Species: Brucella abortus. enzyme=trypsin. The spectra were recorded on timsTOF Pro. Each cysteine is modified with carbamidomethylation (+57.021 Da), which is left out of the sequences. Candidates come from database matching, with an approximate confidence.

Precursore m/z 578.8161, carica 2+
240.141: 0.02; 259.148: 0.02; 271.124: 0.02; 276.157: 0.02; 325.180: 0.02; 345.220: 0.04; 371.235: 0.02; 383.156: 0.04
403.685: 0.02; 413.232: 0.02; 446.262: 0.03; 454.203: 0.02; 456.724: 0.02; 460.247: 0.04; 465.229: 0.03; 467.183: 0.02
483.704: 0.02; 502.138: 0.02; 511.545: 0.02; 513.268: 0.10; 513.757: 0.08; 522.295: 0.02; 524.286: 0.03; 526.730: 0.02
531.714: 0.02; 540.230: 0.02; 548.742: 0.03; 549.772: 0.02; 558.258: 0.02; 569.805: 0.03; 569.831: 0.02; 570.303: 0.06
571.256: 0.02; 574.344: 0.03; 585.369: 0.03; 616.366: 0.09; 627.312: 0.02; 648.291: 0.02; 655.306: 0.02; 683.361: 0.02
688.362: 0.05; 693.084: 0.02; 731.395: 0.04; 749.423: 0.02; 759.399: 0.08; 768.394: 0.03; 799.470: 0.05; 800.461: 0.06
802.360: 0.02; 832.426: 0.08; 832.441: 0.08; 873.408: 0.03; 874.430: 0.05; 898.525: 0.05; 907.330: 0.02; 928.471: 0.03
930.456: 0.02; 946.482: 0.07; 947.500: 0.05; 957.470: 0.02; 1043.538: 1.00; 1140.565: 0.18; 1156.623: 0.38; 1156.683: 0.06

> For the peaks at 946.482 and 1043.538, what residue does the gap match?
The gap equals 97.056 and corresponds to proline (P), which has a residue mass of 97.053.

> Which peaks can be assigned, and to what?
276.157 [y2 +EK]; 446.262 [y4 +GL]; 616.366 [y6 +GL]; 731.395 [y7 +D]; 832.441 [y8 +T]; 946.482 [y9 +N]; 1043.538 [y10 +P]; 768.394 [b8]; 928.471 [y9-H2O]; 465.229 [y9-NH3^2]; 513.268 [y10-H2O^2]; 513.757 [y10-NH3^2]; 569.805 [precursor-H2O^2]; 570.303 [precursor-NH3^2]; 1156.623 [precursor]

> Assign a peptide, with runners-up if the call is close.
IPNTDGLGLEK - 0.99

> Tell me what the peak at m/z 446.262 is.
m/z 446.262 = y4; the last 4 residues (GLEK), charge 1+.

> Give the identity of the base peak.
The peak at m/z 1043.538 is the ion y10, which here means the last 10 residues (PNTDGLGLEK), charge 1+.

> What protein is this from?
Glutathione reductase (gor, Q57DB7), residues 267 to 277.

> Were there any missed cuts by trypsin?
None were missed.